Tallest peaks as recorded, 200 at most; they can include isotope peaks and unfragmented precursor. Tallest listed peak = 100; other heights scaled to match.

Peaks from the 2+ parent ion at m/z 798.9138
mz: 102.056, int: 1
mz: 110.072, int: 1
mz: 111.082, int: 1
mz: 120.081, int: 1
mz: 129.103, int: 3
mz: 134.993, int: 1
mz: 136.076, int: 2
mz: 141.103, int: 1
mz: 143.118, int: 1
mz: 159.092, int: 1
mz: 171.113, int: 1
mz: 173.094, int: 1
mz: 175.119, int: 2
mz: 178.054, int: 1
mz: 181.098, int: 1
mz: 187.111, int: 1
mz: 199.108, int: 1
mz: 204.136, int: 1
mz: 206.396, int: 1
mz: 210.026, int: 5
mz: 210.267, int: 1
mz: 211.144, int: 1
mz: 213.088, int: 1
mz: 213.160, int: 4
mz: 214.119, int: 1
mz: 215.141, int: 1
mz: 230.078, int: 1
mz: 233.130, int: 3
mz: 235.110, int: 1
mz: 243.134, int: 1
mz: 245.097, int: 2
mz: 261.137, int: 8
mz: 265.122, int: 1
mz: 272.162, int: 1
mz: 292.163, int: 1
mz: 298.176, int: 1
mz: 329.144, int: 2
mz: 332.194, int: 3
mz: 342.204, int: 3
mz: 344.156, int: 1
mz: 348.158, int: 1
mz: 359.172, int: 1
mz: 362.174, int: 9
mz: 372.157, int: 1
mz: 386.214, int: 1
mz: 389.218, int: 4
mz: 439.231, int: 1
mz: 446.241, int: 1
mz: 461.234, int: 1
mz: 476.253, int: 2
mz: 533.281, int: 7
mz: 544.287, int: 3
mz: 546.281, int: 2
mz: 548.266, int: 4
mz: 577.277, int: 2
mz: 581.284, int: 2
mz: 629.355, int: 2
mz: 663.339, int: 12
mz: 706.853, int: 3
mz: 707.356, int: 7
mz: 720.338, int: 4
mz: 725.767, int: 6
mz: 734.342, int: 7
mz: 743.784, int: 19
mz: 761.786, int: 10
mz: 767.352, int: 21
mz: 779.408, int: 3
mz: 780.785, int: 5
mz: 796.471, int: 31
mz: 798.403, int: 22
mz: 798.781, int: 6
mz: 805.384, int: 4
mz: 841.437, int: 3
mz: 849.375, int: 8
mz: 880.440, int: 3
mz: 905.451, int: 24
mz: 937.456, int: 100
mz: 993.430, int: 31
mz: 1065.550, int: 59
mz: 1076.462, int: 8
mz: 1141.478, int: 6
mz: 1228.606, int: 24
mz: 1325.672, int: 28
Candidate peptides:
1) LASPYKGIGEC[Carbamidomethyl]FVR 99%
Mass error: +0.0 ppm; Backbone bonds with an ion: 9 of 13; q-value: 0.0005; Protein match: ADP,ATP carrier protein (ABT, P27080); Protein's organism: Chlamydomonas reinhardtii; Neutral mass: 1595.813 Da
Interpreted peaks:
imm(E)	102.06
imm(F)	120.08
imm(Y)	136.08
int. GI-CO	143.12
int. GI	171.11
y1	175.12
b3	272.16
int. SPY	348.16
int. PYK	389.22
int. PYKG	446.24
int. SPYK	476.25
y9++	533.28
y4	581.28
y11++	663.34
y12++	706.85
y6	767.35
y7	880.44
y8	937.46
y9	1065.55
y10	1228.61
y11	1325.67

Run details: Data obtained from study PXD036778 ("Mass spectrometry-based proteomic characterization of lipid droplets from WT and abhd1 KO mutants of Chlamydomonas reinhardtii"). Taxon: Chlamydomonas reinhardtii. The enzyme used for digestion was trypsin. Instrument for these spectra: Q Exactive HF.